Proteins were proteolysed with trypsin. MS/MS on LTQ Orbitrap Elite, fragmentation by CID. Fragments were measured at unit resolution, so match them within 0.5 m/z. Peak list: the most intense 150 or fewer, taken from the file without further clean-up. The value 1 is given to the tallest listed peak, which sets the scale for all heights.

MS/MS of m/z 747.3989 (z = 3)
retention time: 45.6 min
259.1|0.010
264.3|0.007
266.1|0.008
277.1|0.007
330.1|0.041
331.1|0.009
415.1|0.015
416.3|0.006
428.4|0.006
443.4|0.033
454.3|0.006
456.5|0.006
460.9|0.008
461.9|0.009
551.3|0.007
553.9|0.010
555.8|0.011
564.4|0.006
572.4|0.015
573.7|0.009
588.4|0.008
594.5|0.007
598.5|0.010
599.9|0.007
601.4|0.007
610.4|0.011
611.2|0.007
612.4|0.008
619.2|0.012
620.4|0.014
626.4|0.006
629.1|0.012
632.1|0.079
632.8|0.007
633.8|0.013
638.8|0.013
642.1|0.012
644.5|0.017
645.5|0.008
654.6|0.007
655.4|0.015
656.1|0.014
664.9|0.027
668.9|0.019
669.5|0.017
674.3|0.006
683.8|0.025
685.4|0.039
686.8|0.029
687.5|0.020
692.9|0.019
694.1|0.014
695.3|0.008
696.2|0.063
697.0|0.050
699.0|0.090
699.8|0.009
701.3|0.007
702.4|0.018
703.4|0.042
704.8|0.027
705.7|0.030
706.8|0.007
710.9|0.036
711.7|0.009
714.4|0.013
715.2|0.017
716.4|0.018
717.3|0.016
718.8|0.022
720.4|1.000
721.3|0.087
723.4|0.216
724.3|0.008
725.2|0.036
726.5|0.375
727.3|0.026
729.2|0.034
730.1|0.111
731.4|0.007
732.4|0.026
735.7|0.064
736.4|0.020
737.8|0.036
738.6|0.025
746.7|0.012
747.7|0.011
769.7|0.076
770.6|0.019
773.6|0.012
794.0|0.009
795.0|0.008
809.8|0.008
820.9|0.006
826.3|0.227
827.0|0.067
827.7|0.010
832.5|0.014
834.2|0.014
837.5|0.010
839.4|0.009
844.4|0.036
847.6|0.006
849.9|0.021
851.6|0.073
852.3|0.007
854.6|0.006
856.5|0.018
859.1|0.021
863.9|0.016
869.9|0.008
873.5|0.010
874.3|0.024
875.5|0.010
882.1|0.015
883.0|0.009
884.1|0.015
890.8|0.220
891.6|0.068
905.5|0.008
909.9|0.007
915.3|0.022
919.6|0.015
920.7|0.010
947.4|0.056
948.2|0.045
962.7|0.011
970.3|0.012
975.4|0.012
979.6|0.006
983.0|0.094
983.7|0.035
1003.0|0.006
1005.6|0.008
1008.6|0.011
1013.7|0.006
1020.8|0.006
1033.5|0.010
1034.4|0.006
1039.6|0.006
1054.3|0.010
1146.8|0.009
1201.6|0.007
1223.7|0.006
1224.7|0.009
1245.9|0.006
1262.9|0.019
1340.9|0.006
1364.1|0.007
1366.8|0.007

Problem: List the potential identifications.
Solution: EM[Oxidation]ALELFKPFVM[Oxidation]KELVQR (99%)

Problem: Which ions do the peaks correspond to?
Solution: y13^2+ (826.3), y14^2+ (890.8), y16^2+ (983.0), y12^2+ (769.7), y11^2+ (696.2), b6 (703.4), b3-H2O (330.1), b6-H2O (685.4)

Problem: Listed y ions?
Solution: y11, y12, y13, y14 and y16.

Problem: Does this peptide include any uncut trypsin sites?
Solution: 1, on the C-terminal side of K13.

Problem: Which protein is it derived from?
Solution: DNA-directed RNA polymerase subunit beta' (rpoC, P0C1T4), residues 360 to 377; it is shared, with other genes numbering 2.